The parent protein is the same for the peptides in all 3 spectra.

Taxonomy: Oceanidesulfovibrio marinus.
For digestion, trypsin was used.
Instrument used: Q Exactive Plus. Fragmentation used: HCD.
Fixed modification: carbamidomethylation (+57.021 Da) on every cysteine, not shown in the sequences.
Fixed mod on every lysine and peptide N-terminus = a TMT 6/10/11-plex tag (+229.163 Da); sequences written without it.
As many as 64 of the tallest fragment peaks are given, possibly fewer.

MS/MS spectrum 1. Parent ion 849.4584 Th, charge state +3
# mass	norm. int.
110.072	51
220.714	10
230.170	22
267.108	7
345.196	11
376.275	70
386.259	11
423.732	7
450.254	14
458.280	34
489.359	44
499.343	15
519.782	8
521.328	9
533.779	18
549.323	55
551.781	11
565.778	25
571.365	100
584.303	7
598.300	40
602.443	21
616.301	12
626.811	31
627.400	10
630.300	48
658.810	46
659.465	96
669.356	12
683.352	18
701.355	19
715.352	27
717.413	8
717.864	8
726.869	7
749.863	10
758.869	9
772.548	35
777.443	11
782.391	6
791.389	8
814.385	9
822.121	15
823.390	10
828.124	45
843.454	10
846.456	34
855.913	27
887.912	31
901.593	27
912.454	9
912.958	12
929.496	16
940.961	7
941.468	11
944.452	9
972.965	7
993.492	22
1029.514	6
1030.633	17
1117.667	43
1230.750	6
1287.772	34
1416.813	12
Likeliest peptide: GYVPAEM(ox)HEGLSEEIGLIK [99%]
Matched peaks: 110.072 [immonium H] | 230.170 [whole tag] | 267.108 [int. HE] | 376.275 [y1] | 450.254 [b2] | 489.359 [y2] | 521.328 [a3] | 549.323 [b3] | 565.778 [b8^2] | 602.443 [y3] | 630.300 [b9^2] | 658.810 [b10^2] | 659.465 [y4] | 715.352 [b11^2] | 717.413 [b5] | 749.863 [b12-H2O^2] | 758.869 [b12^2] | 772.548 [y5] | 777.443 [y12^2] | 814.385 [b13-H2O^2] | 823.390 [b13^2] | 828.124 [prec-CH4SO^3] | 843.454 [prec-H2O^3] | 846.456 [b6] | 887.912 [b14^2] | 901.593 [y6] | 929.496 [b7-CH4SO] | 944.452 [b15^2] | 972.965 [b16^2] | 993.492 [b7] | 1029.514 [b17^2] | 1030.633 [y7] | 1117.667 [y8] | 1230.750 [y9] | 1287.772 [y10] | 1416.813 [y11]

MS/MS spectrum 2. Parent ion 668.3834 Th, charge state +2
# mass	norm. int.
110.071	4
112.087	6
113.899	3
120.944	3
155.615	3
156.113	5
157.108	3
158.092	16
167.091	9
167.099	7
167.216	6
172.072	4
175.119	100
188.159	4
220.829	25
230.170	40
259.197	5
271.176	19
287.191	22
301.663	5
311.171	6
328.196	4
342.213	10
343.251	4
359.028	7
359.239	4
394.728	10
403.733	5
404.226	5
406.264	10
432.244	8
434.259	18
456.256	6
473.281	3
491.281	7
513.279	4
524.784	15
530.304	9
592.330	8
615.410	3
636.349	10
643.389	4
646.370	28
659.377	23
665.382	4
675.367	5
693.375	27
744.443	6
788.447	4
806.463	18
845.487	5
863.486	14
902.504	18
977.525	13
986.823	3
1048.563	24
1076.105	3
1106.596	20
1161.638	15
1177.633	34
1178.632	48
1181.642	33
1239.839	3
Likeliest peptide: GFGTTIGNALR [99%]
Matched peaks: 112.087 [immonium R-NH3] | 157.108 [y1-H2O] | 158.092 [y1-NH3] | 172.072 [int. GN] | 175.119 [y1] | 230.170 [whole tag] | 259.197 [a1] | 271.176 [y2-NH3] | 287.191 [b1] | 342.213 [y3-NH3] | 359.239 [y3] | 406.264 [a2] | 434.259 [b2] | 456.256 [y4-NH3] | 473.281 [y4] | 491.281 [b3] | 513.279 [y5-NH3] | 530.304 [y5] | 592.330 [b4] | 643.389 [y6] | 659.377 [prec-H2O^2] | 665.382 [a5] | 675.367 [b5-H2O] | 693.375 [b5] | 744.443 [y7] | 788.447 [b6-H2O] | 806.463 [b6] | 845.487 [y8] | 863.486 [b7] | 902.504 [y9] | 977.525 [b8] | 1048.563 [b9] | 1161.638 [b10]

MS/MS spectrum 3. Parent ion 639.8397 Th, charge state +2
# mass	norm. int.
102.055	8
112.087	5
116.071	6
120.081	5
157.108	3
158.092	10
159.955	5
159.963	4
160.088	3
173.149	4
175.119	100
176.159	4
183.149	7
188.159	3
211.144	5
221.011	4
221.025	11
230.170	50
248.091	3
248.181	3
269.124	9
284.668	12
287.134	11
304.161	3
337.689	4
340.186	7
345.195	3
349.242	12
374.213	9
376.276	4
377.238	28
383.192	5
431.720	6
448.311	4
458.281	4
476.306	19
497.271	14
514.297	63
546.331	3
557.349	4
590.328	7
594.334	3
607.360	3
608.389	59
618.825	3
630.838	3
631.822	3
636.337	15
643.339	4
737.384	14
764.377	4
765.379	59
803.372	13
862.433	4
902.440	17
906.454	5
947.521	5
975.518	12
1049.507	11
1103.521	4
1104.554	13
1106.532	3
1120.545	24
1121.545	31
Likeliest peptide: FVCEPLER [99%]
Matched peaks: 102.055 [immonium E] | 112.087 [immonium R-NH3] | 120.081 [immonium F] | 157.108 [y1-H2O] | 158.092 [y1-NH3] | 175.119 [y1] | 183.149 [int. PL-CO] | 211.144 [int. PL] | 230.170 [whole tag] | 287.134 [y2-NH3] | 304.161 [y2] | 340.186 [int. EPL] | 349.242 [a1] | 377.238 [b1] | 448.311 [a2] | 476.306 [b2] | 497.271 [y4-NH3] | 514.297 [y4] | 630.838 [prec-H2O^2] | 636.337 [b3] | 643.339 [y5] | 737.384 [a4] | 765.379 [b4] | 803.372 [y6] | 862.433 [b5] | 902.440 [y7] | 947.521 [a6] | 975.518 [b6] | 1104.554 [b7]

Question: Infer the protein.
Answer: DNA-directed RNA polymerase subunit alpha (rpoA, A0A6P1ZEJ3).

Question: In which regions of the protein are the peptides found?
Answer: FVCEPLER (37-44), GFGTTIGNALR (45-55), GYVPAEMHEGLSEEIGLIK (161-179).

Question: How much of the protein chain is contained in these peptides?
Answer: 38 of 347 residues (11%).